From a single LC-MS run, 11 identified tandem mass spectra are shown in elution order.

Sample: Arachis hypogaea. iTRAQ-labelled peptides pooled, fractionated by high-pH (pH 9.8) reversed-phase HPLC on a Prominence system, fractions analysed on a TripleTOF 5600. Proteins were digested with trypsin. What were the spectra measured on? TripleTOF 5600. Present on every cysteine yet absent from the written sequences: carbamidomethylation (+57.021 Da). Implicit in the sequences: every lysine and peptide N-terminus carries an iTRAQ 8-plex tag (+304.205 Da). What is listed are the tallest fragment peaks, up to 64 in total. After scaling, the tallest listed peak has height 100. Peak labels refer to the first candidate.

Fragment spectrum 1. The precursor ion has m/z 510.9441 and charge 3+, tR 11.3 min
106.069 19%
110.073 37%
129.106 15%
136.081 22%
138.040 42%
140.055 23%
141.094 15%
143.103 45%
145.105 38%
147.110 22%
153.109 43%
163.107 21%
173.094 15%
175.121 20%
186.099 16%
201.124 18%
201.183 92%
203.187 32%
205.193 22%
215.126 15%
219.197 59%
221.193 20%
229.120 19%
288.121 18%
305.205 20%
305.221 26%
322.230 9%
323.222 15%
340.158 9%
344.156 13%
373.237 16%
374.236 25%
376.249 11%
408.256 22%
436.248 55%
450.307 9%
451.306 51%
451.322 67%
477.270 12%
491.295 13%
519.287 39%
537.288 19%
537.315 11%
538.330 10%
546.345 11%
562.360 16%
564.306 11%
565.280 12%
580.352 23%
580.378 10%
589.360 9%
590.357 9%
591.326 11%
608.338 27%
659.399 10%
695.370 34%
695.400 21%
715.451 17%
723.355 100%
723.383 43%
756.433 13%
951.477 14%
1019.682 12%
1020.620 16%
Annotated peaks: y1 = 451.322, y2 = 580.352, y3 = 695.400, b1 = 436.248, b3 = 608.338, b4 = 723.355, b6 = 951.477, y2-H2O = 562.360, b2-H2O = 519.287, a1 = 408.256, a4 = 695.370, int. TAD = 288.121
Candidates, best first:
1. MTADIDEK [99%]
Bonds covered: 6 of 7 | Order not shown by the fragments: T2-A3

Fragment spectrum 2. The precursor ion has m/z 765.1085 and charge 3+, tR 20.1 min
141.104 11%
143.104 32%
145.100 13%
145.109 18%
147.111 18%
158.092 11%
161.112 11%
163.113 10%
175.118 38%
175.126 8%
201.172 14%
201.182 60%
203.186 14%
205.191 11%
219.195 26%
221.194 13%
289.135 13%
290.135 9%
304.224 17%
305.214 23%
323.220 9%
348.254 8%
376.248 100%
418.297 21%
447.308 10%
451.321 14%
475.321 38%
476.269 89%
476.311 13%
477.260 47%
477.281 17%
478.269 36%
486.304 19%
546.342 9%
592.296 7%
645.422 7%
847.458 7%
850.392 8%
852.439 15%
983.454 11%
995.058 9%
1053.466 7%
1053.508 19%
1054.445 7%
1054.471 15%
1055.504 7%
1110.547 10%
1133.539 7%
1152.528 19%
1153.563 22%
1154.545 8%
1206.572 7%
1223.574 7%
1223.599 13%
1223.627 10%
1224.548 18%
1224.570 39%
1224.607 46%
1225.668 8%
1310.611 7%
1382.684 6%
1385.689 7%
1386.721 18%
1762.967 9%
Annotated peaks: y1 = 451.321, y13 = 1762.967, b1 = 418.297, b3 = 645.422, cleaved tag = 305.214
Candidates, best first:
1. IINSDEVQSVVRPTK [90%]
Bonds covered: 4 of 14 | Order not shown by the fragments: S4-T14

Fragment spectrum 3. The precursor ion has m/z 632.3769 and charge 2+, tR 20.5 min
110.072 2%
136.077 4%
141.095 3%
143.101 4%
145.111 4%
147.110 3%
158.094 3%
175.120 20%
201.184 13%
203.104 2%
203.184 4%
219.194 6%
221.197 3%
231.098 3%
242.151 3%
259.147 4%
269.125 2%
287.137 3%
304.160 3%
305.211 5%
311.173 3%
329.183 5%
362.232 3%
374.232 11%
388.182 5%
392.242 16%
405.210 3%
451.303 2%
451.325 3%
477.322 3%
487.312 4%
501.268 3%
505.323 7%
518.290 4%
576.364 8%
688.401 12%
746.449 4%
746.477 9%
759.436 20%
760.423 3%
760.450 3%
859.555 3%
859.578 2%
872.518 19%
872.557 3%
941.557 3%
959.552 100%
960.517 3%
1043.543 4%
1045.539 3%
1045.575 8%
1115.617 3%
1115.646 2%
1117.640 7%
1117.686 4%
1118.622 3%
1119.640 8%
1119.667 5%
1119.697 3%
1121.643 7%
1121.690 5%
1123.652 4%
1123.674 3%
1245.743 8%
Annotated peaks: y1 = 175.120, y2 = 304.160, y3 = 405.210, y4 = 518.290, y6 = 688.401, y7 = 759.436, y8 = 872.518, b1 = 392.242, b2 = 505.323, b3 = 576.364, b5 = 746.477, b6 = 859.555, y1-NH3 = 158.094, y2-NH3 = 287.137, y3-NH3 = 388.182, y4-NH3 = 501.268, b2-H2O = 487.312, int. IAG = 242.151, cleaved tag = 305.211
Candidates, best first:
1. SIAGIITER [99%]
Bonds covered: 7 of 8 | Order not shown by the fragments: G4-I5

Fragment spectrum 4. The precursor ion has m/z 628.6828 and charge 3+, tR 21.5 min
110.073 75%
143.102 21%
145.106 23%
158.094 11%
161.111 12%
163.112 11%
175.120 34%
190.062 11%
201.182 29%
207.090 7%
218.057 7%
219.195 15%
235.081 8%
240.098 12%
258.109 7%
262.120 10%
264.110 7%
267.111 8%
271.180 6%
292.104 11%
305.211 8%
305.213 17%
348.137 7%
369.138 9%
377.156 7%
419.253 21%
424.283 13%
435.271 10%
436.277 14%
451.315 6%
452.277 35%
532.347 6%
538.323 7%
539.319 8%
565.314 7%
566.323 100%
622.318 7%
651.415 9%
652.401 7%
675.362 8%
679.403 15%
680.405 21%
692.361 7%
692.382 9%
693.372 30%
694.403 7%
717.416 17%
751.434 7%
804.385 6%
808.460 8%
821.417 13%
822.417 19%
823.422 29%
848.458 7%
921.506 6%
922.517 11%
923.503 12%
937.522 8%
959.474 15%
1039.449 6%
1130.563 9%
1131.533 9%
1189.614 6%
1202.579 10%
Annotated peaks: y1 = 451.315, y5 = 937.522, b1 = 419.253, b4 = 717.416, b5 = 848.458, cleaved tag = 305.211
Candidates, best first:
1. NIANMVPPYEK [90%]
Bonds covered: 5 of 10 | Order not shown by the fragments: I2-N4, P7-E10

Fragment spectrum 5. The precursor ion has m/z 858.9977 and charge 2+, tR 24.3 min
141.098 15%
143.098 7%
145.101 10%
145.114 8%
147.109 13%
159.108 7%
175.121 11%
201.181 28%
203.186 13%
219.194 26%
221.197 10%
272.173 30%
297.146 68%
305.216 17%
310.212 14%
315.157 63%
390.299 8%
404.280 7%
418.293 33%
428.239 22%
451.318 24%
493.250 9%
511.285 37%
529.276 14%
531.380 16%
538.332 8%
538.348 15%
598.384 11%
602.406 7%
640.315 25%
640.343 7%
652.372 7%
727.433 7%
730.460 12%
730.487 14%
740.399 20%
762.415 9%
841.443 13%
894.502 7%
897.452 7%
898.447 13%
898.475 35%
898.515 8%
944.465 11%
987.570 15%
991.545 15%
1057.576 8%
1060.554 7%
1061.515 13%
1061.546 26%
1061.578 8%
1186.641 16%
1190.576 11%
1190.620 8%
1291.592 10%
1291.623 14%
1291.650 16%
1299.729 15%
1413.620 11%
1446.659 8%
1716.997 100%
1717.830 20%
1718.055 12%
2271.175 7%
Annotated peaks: y1 = 451.318, y2 = 598.384, y3 = 727.433, y7 = 1186.641, y8 = 1299.729, b1 = 418.293, b2 = 531.380, b4 = 730.487, a1 = 390.299
Candidates, best first:
1. IIAQPYEFK [90%]
Bonds covered: 6 of 8 | Protein: peptidylprolyl isomerase (Ahy_Scaffold1g107310, A0A444WVD6) | Order not shown by the fragments: A3-Q4, P5-Y6

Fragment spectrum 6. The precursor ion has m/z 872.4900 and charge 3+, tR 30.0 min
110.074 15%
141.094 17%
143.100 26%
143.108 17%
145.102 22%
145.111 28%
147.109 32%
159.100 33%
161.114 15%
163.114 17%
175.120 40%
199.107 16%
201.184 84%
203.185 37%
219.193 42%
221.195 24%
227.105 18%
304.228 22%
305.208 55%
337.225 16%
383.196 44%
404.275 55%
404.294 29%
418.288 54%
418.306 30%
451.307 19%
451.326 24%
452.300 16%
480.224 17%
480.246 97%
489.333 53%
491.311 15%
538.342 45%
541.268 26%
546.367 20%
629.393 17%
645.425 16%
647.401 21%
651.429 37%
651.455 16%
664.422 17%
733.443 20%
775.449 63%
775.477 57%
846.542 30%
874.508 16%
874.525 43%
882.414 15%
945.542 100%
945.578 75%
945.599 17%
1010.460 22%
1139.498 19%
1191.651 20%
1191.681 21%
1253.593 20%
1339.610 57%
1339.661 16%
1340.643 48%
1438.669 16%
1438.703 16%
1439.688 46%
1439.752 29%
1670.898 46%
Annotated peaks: y1 = 451.326, y2 = 538.342, y3 = 651.429, y8 = 1191.681, y13 = 1670.898, b1 = 418.288, b2 = 489.333, b4 = 647.401, b5 = 775.449, b6 = 874.525, b7 = 945.578, y5-H2O = 846.542, b4-H2O = 629.393, int. PPGLD = 480.246, cleaved tag = 305.208
Candidates, best first:
1. LAGTQVAPPGLDPETNVLSK [90%]
Bonds covered: 10 of 19 | Protein: Alpha/beta hydrolase fold-3 domain-containing protein (Ahy_A08g037886, A0A445BS22) | Order not shown by the fragments: G3-T4, P8-D12, P13-V17

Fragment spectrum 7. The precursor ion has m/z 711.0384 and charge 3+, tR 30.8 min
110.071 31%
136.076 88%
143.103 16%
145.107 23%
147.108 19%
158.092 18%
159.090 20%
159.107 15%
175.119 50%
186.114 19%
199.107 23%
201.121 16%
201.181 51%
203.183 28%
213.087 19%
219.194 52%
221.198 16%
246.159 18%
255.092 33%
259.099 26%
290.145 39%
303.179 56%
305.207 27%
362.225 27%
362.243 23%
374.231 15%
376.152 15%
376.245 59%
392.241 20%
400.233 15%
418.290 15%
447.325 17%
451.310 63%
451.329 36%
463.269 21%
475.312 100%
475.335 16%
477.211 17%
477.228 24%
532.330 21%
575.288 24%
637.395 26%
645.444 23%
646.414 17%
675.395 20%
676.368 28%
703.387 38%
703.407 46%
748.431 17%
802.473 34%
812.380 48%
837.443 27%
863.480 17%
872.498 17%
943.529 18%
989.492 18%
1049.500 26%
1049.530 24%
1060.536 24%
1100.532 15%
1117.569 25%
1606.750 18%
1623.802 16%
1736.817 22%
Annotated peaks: y1 = 175.119, y2 = 290.145, y5 = 575.288, y8 = 872.498, y9 = 943.529, b1 = 376.245, b3 = 676.368, b6 = 989.492, b7 = 1060.536, b8 = 1117.569, y1-NH3 = 158.092, b8-NH3 = 1100.532, immonium W = 159.090
Candidates, best first:
1. AWNAQNAGAAAILVADDR [99%]
Bonds covered: 10 of 17 | Order not shown by the fragments: W2-N3, A4-N6, A11-L13, V14-D16

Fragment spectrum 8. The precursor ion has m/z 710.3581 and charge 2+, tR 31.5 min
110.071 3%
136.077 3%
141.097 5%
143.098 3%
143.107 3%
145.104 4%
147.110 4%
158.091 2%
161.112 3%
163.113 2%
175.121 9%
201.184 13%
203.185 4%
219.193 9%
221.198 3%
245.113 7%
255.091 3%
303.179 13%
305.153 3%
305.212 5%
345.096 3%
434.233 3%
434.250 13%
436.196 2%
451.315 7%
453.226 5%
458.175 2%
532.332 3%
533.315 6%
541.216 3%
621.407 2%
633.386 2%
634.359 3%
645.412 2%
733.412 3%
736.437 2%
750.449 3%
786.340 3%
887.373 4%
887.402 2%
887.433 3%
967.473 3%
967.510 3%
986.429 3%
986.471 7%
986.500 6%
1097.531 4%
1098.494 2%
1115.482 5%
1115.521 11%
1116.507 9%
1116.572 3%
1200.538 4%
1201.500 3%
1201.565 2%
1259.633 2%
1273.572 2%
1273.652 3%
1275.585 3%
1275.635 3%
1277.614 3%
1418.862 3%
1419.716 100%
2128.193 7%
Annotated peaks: y1 = 175.121, y3 = 453.226, y7 = 887.402, y8 = 986.471, b1 = 434.250, b2 = 533.315, b3 = 634.359, b6 = 967.510, y1-NH3 = 158.091, y2-NH3 = 305.153, y3-NH3 = 436.196, p = 1419.716, cleaved tag = 305.212
Candidates, best first:
1. EVTFGEMFR [90%]
Bonds covered: 5 of 8 | Order not shown by the fragments: F4-E6, M7-F8

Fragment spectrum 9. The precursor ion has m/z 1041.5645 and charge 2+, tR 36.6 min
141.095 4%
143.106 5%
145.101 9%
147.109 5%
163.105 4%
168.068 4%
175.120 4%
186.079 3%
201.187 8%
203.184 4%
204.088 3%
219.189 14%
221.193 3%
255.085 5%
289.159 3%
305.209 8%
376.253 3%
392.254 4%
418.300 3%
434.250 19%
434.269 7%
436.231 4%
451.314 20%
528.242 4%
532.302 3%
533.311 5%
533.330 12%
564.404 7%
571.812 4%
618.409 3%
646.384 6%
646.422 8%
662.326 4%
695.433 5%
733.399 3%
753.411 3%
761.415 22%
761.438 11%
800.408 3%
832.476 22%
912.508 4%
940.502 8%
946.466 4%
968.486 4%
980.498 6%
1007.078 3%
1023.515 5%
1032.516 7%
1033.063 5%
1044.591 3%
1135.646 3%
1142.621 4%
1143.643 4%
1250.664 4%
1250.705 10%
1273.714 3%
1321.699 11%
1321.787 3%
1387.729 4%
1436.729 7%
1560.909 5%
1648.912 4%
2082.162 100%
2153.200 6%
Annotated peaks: y1 = 451.314, y2 = 564.404, y3 = 695.433, y8 = 1250.705, y10 = 1436.729, y12 = 1648.912, b1 = 434.250, b2 = 533.330, b4 = 761.438, b5 = 832.476, b8 = 1142.621, b10 = 1387.729, a3 = 618.409, p-NH3++ = 1033.063, p = 2082.162
Candidates, best first:
1. EVLDAPNVMNMIK [99%]
Bonds covered: 9 of 12 | Order not shown by the fragments: P6-V8, M9-N10

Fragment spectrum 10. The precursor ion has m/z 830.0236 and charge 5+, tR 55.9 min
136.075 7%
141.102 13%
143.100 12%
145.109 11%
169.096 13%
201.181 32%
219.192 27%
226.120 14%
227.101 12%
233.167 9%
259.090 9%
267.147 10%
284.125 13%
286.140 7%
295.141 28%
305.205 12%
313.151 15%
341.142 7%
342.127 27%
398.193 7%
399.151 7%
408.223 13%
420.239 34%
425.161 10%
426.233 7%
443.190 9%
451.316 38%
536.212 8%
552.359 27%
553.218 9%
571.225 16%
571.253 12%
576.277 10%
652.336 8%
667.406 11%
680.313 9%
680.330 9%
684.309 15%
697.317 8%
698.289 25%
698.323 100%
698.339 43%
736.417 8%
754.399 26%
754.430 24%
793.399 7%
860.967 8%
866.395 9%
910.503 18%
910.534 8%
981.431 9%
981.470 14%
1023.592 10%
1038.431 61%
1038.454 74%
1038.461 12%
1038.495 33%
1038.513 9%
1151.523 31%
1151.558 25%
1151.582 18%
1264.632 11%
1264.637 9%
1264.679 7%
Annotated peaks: y1 = 451.316, y2 = 552.359, y4 = 754.430, y6 = 910.503, y7 = 1023.592, y16++ = 860.967, b1 = 420.239, b3 = 698.323, b6 = 981.431, b7 = 1038.461, b8 = 1151.558, b9 = 1264.637, y4-H2O = 736.417, b3-H2O = 680.313, int. DPA = 284.125, int. DGI = 286.140, int. PAGS = 313.151, int. PADG = 341.142, int. PED = 342.127, int. DPAD = 399.151, int. IFF = 408.223, int. PAGSI = 426.233, immonium Y = 136.075
Candidates, best first:
1. DYDPADGIIFFIAPEDTQIPAGSIGGGTLGVSDTK [90%]
Bonds covered: 12 of 34 | Order not shown by the fragments: Y2-D3, P4-D6, F10-I19, P20-T28, G30-V31, S32-D33

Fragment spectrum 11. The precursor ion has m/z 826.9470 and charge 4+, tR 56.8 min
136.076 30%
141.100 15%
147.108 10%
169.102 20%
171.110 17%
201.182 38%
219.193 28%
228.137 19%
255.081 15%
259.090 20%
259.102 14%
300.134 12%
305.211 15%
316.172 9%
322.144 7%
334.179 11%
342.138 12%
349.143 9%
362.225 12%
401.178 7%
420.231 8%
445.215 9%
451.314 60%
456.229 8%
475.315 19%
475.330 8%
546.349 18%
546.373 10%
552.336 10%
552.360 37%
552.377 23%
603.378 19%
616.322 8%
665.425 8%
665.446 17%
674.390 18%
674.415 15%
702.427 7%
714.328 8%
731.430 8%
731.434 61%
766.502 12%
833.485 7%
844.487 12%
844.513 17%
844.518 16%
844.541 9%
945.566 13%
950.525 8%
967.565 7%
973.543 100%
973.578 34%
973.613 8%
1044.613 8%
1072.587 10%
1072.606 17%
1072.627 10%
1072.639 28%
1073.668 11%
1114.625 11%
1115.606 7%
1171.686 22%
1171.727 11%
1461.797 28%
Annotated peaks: y1 = 451.314, y2 = 552.360, y3 = 665.446, y4 = 766.502, y6 = 967.565, y7 = 1114.625, b1 = 362.225, b2 = 475.315, b3 = 546.349, b4 = 603.378, b5 = 674.415, b6 = 731.434, b7 = 844.518, b8 = 973.578, b9 = 1072.627, b10 = 1171.686, y6-NH3 = 950.525, a8 = 945.566, int. PAM = 300.134, immonium Y = 136.076, cleaved tag = 305.211
Candidates, best first:
1. GLAGAGLEVVQYGLASTPAMFNSTLTK [99%]
Bonds covered: 16 of 26 | Order not shown by the fragments: Q11-M20, N22-S23